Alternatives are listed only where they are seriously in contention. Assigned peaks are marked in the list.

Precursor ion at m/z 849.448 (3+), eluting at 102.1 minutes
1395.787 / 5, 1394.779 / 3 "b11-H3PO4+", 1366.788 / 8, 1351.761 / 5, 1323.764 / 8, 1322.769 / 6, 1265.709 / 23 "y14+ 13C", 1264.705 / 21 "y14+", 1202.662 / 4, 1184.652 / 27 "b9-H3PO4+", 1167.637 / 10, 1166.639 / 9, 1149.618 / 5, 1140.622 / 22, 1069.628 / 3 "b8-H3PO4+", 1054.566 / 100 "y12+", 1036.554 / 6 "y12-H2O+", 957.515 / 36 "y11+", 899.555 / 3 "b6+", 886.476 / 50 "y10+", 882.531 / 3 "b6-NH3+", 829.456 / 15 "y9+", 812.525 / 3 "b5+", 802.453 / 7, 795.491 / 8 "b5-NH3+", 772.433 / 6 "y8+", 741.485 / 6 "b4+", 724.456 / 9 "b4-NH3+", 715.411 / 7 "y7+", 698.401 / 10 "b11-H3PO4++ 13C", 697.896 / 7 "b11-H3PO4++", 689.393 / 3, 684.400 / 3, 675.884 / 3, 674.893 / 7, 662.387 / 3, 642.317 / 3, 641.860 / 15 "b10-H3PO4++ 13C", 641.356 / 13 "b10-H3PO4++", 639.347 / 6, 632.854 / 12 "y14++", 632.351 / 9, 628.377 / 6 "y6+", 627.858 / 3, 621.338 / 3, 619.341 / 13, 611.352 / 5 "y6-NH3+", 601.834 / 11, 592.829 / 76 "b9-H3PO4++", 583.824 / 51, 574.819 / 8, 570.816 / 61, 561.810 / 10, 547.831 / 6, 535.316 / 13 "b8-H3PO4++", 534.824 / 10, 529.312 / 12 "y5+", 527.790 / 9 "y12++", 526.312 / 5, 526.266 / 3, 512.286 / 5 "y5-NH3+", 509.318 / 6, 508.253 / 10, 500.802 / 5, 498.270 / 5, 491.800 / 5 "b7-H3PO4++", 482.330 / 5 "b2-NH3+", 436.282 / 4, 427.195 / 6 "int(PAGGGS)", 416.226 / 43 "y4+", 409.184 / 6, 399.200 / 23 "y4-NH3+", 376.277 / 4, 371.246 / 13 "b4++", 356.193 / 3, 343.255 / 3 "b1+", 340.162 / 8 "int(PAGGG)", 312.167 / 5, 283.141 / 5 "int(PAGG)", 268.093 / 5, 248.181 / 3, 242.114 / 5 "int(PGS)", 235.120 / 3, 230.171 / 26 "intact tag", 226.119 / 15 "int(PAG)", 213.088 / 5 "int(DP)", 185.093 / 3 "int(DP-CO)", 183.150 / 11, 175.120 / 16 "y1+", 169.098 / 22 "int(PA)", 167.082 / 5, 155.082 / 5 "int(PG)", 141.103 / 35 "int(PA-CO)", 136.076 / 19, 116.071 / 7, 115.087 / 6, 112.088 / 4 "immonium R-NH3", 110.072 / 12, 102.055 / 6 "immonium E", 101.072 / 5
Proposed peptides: {"[TMT6plex]-LRLEAST[Phospho]SDPLPAGGGSVLPGSR": 0.50, "[TMT6plex]-LRLEASTS[Phospho]DPLPAGGGSVLPGSR": 0.45}
The site of the modification is ambiguous.
From protein: PH and SEC7 domain-containing protein 1 (Psd, Q5DTT2)
Location: 149-171
Organism: Mus musculus
Measured neutral mass: 2545.322 Da

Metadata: Sample source (organism): Mus musculus. Recorded for this sample: method: TMT labelled, phosphopeptide enrichment, LC-MS/MS. Protease: trypsin. Spectra were acquired by HCD fragmentation.